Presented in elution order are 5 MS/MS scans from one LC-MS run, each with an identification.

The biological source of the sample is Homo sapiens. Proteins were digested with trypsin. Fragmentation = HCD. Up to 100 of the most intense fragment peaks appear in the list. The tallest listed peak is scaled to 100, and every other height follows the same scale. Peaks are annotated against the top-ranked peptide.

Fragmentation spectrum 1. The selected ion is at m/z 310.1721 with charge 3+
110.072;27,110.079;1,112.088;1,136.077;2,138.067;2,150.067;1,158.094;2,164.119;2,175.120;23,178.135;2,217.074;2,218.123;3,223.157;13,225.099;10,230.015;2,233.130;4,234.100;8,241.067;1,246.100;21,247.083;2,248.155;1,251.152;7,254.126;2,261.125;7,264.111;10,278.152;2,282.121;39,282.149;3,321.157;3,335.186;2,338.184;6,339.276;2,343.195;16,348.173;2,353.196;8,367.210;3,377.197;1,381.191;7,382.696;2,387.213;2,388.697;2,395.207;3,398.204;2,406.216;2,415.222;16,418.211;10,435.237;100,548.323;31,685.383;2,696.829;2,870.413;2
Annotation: 110.072 [Imm-H]; 112.088 [Imm-R-NH3]; 136.077 [Imm-Y]; 158.094 [y1-NH3]; 175.120 [y1]; 218.123 [y3(2+)]; 223.157 [internal HI-CO]; 225.099 [internal SH]; 233.130 [internal PY-CO]; 251.152 [internal HI]; 261.125 [internal PY]; 264.111 [internal GSH-H2O]; 282.121 [internal GSH]; 321.157 [y2-NH3]; 338.184 [y2]; 343.195 [y5(2+)]; 353.196 [a4]; 381.191 [b4]; 395.207 [internal GSHI]; 406.216 [y7-H2O(2+)]; 415.222 [y7(2+)]; 418.211 [y3-NH3]; 435.237 [y3]; 548.323 [y4]; 685.383 [y5]
First choice: VGSHIPYR (very strong, 99%)
Mods: none
Matched intensity: 83%

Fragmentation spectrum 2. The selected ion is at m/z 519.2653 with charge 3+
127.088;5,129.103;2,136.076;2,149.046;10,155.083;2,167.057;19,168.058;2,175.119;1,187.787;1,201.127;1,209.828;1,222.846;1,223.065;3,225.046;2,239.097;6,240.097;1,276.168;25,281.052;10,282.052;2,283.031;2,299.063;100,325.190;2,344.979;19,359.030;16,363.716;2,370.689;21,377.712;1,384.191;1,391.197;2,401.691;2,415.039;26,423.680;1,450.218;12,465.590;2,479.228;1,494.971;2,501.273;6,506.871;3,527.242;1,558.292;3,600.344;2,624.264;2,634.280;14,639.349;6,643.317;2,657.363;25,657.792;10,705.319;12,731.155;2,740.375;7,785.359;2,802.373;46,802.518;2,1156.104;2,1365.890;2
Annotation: 175.119 [y1]; 276.168 [y2]; 325.190 [b3-H2O]; 377.712 [b8(2+)]; 391.197 [y3]; 401.691 [y7(2+)]; 450.218 [y8(2+)]; 501.273 [b5]; 600.344 [b6]; 624.264 [internal PPANED]; 634.280 [y5]; 639.349 [b7-H2O]; 657.363 [b7]; 705.319 [y6]; 785.359 [y7-NH3]; 802.373 [y7]
First choice: DKVTGVGPPANEDTR (very strong, 99%)
Mods: none
Matched intensity: 35%

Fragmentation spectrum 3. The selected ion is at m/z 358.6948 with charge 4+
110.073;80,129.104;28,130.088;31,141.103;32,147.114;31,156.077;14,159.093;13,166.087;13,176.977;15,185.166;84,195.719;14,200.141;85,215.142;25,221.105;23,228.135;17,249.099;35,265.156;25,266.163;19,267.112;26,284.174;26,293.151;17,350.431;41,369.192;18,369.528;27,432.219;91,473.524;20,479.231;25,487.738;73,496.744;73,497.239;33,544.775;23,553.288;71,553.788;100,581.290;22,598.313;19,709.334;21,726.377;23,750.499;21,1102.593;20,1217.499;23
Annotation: 110.073 [Imm-H]; 129.104 [y1-H2O]; 130.088 [y1-NH3]; 147.114 [y1]; 159.093 [Imm-W]; 200.141 [a2]; 228.135 [b2]; 249.099 [internal EH-H2O]; 266.163 [y2-H2O]; 267.112 [internal EH]; 284.174 [y2]; 369.192 [y8(3+)]; 432.219 [y6(2+)]; 487.738 [y7-H2O(2+)]; 496.744 [y7(2+)]; 544.775 [y8-NH3(2+)]; 553.288 [y8(2+)]; 581.290 [y4-NH3]; 598.313 [y4]; 726.377 [y5]
First choice: NIVLEHQQWHK (very strong, 99%)
Mods: none
Matched intensity: 58%

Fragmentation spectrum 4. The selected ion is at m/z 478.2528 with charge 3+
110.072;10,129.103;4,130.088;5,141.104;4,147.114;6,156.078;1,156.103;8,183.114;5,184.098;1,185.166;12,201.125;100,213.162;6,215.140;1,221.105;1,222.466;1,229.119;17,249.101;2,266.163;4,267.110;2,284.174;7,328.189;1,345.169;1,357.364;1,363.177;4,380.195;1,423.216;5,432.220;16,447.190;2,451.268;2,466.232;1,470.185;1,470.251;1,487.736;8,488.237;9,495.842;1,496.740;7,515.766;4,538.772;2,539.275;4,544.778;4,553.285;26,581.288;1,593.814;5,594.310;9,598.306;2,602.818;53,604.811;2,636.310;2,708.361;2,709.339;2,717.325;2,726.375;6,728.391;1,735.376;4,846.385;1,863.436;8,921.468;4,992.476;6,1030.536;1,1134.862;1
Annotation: 110.072 [Imm-H]; 129.103 [y1-H2O]; 130.088 [y1-NH3]; 147.114 [y1]; 185.166 [internal IV-CO]; 201.125 [a2]; 213.162 [internal IV]; 229.119 [b2]; 249.101 [internal EH-H2O]; 266.163 [y2-H2O]; 267.110 [internal EH]; 284.174 [y2]; 328.189 [b3]; 380.195 [internal LEH]; 432.220 [y6(2+)]; 470.251 [y3]; 487.736 [y7-H2O(2+)]; 488.237 [y7-H2O(2+) iso1]; 496.740 [y7(2+)]; 553.285 [y8(2+)]; 581.288 [y4-NH3]; 593.814 [y9-H2O(2+)]; 594.310 [y9-NH3(2+)]; 602.818 [y9(2+)]; 709.339 [y5-NH3]; 726.375 [y5]; 863.436 [y6]; 992.476 [y7]
First choice: N[+0.9840]IVLEHQQWHK (very strong, 99%)
Mods: deamidation on N1
Matched intensity: 81%

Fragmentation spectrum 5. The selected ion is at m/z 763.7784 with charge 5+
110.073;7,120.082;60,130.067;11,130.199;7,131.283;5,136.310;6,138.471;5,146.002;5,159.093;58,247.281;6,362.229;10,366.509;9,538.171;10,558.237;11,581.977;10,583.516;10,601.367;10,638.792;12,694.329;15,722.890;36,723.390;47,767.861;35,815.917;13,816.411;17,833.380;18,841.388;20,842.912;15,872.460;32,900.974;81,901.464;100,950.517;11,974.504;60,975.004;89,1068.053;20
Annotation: 110.073 [Imm-H]; 120.082 [Imm-F]; 159.093 [Imm-W]; 581.977 [y15(3+)]; 694.329 [b12(2+)]; 722.890 [y12(2+)]; 723.390 [y12(2+) iso1]; 767.861 [b13(2+)]; 815.917 [y14(2+)]; 841.388 [b14(2+)]; 872.460 [y15(2+)]; 900.974 [y16(2+)]; 974.504 [y17(2+)]; 975.004 [y17(2+) iso1]
First choice: HSDGSFSNKQWIFFWFGLADIRDSYELVNHAK (strong, 90%)
Mods: none
Matched intensity: 65%